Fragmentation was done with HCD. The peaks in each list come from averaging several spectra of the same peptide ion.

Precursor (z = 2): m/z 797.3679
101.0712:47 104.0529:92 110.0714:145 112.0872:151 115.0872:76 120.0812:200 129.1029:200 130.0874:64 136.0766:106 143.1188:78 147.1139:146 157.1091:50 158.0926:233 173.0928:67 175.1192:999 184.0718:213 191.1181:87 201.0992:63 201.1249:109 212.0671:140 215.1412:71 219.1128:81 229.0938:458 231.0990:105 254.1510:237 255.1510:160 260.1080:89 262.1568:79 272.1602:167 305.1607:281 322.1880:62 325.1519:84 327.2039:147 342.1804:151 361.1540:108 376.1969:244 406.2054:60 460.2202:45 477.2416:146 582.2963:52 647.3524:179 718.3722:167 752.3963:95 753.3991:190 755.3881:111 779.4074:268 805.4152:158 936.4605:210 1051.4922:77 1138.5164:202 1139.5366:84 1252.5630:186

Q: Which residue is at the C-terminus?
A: R, that is, arginine.

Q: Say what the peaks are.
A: 175.1192 y1 | 229.0938 b2 | 376.1969 y3 | 254.1510 int(GIT-H2O) | 158.0926 y1-NH3 | 936.4605 y9 | 1138.5164 y11 | 1252.5630 y12 | 647.3524 y6 | 272.1602 int(GIT) | 718.3722 y7 | 805.4152 y8 | 112.0872 Imm-R-NH3 | 342.1804 b3 | 477.2416 y4 | 212.0671 b2-NH3 | 104.0529 Imm-M | 1139.5366 y11+i | 325.1519 b3-NH3 | 1051.4922 y10 | 215.1412 int(IT) | 201.0992 a2 | 157.1091 y1-H2O | 460.2202 y4-NH3

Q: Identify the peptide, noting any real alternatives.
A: NNLNSDMSAGITSNR
ID confidence: 99%
Alternatives: nothing close

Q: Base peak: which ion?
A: The ion at m/z 175.1192 is y1, corresponding to the last residue (R), charge 1+.

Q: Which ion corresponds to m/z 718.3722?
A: The signal at m/z 718.3722 corresponds to y7, namely the last 7 residues (AGITSNR), charge 1+.

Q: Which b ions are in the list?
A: b2 and b3.

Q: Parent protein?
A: Flagellar FliJ protein (fliJ, P52613), residues 51 to 65.